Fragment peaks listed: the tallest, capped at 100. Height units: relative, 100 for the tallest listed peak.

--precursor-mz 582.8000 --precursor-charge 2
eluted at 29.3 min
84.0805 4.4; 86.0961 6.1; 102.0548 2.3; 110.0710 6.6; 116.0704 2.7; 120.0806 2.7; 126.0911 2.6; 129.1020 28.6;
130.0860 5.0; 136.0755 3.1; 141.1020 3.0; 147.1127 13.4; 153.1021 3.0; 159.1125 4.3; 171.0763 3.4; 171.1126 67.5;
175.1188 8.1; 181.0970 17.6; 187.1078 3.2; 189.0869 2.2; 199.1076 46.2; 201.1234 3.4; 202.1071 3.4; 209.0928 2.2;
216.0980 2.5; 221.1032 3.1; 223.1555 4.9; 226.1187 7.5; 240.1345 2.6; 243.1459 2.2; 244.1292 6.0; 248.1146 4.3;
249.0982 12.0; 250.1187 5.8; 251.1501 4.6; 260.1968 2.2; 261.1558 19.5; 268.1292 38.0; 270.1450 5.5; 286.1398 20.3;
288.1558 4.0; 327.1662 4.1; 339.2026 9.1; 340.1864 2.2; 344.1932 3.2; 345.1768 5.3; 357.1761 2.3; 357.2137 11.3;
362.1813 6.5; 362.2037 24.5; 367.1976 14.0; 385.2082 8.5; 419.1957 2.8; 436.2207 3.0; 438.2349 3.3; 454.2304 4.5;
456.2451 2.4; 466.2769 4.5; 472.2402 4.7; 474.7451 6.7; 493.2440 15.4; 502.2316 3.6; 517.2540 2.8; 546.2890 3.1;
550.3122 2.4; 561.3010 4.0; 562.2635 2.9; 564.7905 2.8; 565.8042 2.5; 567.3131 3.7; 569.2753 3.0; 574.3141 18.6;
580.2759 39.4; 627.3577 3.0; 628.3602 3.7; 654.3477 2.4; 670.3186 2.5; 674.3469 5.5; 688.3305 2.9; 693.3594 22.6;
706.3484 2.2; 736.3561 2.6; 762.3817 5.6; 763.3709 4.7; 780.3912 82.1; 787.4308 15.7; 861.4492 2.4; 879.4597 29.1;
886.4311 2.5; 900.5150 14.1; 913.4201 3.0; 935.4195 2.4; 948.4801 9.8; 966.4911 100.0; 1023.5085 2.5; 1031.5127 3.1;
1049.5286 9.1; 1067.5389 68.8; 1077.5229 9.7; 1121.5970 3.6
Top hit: PTSVSLSMTNK (secure, 99%)
Elemental formula: C48H85N13O18S
Calculated mass: 1163.5856 Da
Precursor mass error: -0.2 ppm
Intensity explained: 76%
Cleavages seen: 10 of 10
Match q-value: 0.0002
Precursor neutral mass: 1163.585 Da
Order taken from the database: none
Annotation:
| m/z | ion |
|---|---|
| 966.4911 | y9 |
| 780.3912 | y7 |
| 1067.5389 | y10 |
| 171.1126 | a2 |
| 199.1076 | b2 |
| 580.2759 | y5 |
| 268.1292 | b3-H2O |
| 879.4597 | y8 |
| 129.1020 | y1-H2O |
| 362.2037 | y3 |
| 693.3594 | y6 |
| 286.1398 | b3 |
| 261.1558 | y2 |
| 181.0970 | b2-H2O |
| 493.2440 | y4 |
| 367.1976 | b4-H2O |
| 147.1127 | y1 |
| 357.2137 | a4 |
| 948.4801 | y9-H2O |
| 1049.5286 | y10-H2O |
| 385.2082 | b4 |
| 474.7451 | y9-H2O 2+ |
| 86.0961 | imm. L/I |
| 244.1292 | y2-NH3 |
| 762.3817 | y7-H2O |
| 270.1450 | int. TSV-H2O |
| 345.1768 | y3-NH3 |
| 130.0860 | y1-NH3 |
| 763.3709 | y7-NH3 |
| 472.2402 | b5 |
| 454.2304 | b5-H2O |
| 84.0805 | imm. K-NH3 |
| 159.1125 | int. SV-CO |
| 288.1558 | int. TSV |
| 567.3131 | b6-H2O |
| 171.0763 | int. TS-H2O |
| 201.1234 | int. SL |
| 187.1078 | int. SV |
| 344.1932 | y3-H2O |
| 562.2635 | y5-H2O |
| 419.1957 | int. SLSM |
| 216.0980 | int. TN |
| 886.4311 | b9-H2O |
| 654.3477 | b7-H2O |
| 861.4492 | y8-H2O |
| 189.0869 | int. TS |
| 243.1459 | y2-H2O |

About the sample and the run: Source species: Prevotella intermedia ATCC 25611 = DSM 20706. The sample: strain: ATCC 25611. The protease used was trypsin. Run on Orbitrap Fusion Lumos.